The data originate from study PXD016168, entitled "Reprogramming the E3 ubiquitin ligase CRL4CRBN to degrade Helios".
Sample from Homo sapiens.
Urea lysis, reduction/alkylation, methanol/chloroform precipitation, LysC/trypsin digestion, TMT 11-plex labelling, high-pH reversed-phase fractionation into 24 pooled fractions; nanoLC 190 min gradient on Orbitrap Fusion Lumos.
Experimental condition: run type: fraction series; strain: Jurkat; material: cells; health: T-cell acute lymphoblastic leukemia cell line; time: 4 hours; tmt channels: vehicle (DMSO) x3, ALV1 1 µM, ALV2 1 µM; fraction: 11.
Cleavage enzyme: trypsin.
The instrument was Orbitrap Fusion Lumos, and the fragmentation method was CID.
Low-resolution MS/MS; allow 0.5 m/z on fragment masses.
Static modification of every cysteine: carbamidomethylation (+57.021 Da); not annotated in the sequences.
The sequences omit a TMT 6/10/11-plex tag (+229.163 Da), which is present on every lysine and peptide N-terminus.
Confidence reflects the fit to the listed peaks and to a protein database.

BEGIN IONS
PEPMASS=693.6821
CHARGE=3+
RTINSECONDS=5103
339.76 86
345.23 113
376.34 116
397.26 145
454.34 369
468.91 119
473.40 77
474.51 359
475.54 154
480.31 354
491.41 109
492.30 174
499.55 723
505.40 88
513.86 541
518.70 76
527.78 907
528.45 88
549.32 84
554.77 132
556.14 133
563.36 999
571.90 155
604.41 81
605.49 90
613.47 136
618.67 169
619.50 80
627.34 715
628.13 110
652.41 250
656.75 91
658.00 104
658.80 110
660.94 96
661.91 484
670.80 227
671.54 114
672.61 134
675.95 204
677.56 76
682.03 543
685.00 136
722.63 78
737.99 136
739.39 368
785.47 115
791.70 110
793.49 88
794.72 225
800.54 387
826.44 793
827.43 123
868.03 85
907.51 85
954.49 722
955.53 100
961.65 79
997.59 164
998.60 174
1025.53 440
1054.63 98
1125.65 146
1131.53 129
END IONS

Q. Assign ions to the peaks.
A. 345.23: y3+ +GLR; 492.30: y4+ +F; 652.41: y5+ +C; 739.39: y6+ +S; 826.44: y7+ +S; 954.49: y8+ +Q; 1025.53: y9+ +A; 800.54: y14++; 480.31: b2+ +LH; 339.76: b4++ +PT; 793.49: b5+ +D; 397.26: b5++; 907.51: b6+ +N; 454.34: b6++; 1054.63: b7+ +F; 527.78: b7++; 1125.65: b8+ +A; 563.36: b8++; 627.34: b9++ +Q; 670.80: b10++ +S; 794.72: b12++ +SC; 868.03: b13++ +F; 661.91: b10-H2O++; 785.47: b12-H2O++; 549.32: a3+; 827.43: y7+ isotope; 955.53: y8+ isotope

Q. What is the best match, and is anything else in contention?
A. LHPTDNFAQSSCFGLR (high, 99%)